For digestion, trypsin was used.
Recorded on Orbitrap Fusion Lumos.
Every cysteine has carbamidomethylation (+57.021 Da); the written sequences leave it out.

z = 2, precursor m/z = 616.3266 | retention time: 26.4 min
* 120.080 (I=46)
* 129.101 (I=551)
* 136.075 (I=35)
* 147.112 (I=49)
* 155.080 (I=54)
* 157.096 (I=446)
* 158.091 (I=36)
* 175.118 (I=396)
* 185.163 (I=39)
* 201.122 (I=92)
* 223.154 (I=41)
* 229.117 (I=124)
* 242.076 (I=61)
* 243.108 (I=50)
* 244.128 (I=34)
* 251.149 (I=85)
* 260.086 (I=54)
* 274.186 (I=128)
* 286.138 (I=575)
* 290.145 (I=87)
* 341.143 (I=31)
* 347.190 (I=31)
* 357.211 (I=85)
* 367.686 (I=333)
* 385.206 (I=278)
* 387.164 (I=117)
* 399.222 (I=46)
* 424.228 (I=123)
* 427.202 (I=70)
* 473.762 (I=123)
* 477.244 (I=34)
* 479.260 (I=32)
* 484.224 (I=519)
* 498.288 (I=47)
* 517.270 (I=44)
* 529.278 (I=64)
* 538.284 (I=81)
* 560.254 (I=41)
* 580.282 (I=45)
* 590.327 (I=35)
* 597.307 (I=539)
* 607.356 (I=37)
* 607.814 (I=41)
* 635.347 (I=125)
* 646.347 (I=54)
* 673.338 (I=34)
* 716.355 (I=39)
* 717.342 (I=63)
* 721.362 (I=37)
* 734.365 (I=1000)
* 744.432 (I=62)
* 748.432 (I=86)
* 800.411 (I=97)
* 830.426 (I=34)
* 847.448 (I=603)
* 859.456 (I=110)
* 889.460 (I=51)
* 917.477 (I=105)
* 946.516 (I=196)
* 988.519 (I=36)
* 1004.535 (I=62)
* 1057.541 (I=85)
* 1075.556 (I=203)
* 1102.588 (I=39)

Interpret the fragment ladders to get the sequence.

The uncharged mass of the precursor at m/z 616.3266 (2+) is 1230.639 Da.

y ladder, starting at 19.018 for water plus a proton, read from the C-terminus:
y1 175.118: +156.100 = R
y2 290.145: +115.027 = D
y3 427.202: +137.057 = H
y4 484.224: +57.022 = G
y5 597.307: +113.083 = L/I
y6 734.365: +137.058 = H
y7 847.448: +113.083 = L/I
y8 946.516: +99.068 = V
y9 1075.556: +129.040 = E
Between the last y ion and the whole peptide (MH+): 156.09 = maybe R, or G + V; order not shown

Reading from the N-terminal end, the b series starts at a proton (1.007):
b? 157.096: +156.089 = maybe R, or G + V; order not shown
b? 286.138: +129.042 = E
b? 385.206: +99.068 = V
b? 498.288: +113.082 = L/I
b? 635.347: +137.059 = H
b? 748.432: +113.085 = L/I
b? 1057.541: +309.109 = an open gap
Remainder from the last b ion to MH+ minus water: 156.09 = R

Combined: (156.089 Da)EVLHLGHDR. These steps give only the mass of each gap. Read L as L or I.

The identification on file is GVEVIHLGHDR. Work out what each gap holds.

The gap of 156.089 is GV, calculated 156.090.
Peptide mass: 1230.647 Da (calculated).

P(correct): 99%
Fragment annotation: 129.101 is a2; 157.096 is b2; 158.091 is y1-NH3; 175.118 is y1; 201.122 is internal-VE-CO; 223.154 is internal-IH-CO; 229.117 is internal-VE; 251.149 is internal-IH; 286.138 is b3; 290.145 is y2; 357.211 is a4; 367.686 is y6^2+; 385.206 is b4; 424.228 is y7^2+; 427.202 is y3; 473.762 is y8^2+; 479.260 is internal-EVIH; 484.224 is y4; 498.288 is b5; 538.284 is y9^2+; 580.282 is y5-NH3; 597.307 is y5; 607.356 is a6; 607.814 is precursor-NH3^2+; 635.347 is b6; 716.355 is y6-H2O; 717.342 is y6-NH3; 734.365 is y6; 748.432 is b7; 830.426 is y7-NH3; 847.448 is y7; 946.516 is y8; 1057.541 is b10; 1075.556 is y9